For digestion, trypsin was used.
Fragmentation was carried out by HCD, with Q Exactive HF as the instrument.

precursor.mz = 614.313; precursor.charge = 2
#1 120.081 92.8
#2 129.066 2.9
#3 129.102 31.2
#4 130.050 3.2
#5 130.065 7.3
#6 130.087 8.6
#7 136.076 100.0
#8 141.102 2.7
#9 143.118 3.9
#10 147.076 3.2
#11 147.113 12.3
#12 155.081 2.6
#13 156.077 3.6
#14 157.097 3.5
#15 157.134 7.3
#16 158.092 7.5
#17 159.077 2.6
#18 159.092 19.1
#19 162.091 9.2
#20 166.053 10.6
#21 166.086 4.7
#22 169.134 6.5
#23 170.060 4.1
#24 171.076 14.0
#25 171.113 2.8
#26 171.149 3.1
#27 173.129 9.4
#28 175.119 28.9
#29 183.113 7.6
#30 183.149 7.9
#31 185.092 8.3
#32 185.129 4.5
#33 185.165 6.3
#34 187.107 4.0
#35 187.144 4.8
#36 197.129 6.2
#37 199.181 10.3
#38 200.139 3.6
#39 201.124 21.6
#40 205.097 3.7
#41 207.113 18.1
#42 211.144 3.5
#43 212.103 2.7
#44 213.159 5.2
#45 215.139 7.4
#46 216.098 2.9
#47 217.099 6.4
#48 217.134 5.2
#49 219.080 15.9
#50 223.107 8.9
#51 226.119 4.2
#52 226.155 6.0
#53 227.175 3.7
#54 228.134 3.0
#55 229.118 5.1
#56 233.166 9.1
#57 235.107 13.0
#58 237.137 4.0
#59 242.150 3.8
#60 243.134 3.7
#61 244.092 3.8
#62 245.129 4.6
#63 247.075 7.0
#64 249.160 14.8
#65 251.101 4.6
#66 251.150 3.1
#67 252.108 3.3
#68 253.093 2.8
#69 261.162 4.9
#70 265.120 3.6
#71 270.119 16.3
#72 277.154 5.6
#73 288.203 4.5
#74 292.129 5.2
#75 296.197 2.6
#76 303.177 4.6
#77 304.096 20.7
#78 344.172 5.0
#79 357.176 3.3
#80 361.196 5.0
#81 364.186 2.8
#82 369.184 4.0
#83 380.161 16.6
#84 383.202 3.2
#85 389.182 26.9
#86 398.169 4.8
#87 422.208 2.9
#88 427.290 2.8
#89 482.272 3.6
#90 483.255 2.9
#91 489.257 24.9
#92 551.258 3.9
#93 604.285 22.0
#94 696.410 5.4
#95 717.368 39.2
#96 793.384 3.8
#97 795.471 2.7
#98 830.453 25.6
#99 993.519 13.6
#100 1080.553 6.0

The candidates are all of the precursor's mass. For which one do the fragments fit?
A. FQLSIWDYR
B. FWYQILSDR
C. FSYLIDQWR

C fits best.

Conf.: 99%
Peaks accounted for:
- imm. F, 120.081
- imm. Y, 136.076
- y1-17, 158.092
- imm. W, 159.092
- y1, 175.119
- int LI-28, 199.181
- int ID-28, 201.124
- a2, 207.113
- int DQ-28, 216.098
- b2-18, 217.099
- int SY-28, 223.107
- int LI, 227.175
- int ID, 229.118
- b2, 235.107
- int DQ, 244.092
- int YL-28, 249.160
- int SY, 251.101
- int YL, 277.154
- y2-17, 344.172
- int IDQ, 357.176
- y2, 361.196
- int SYL, 364.186
- b3-18, 380.161
- b3, 398.169
- y3, 489.257
- y4, 604.285
- y5, 717.368
- y6, 830.453
- y7, 993.519
- y8, 1080.553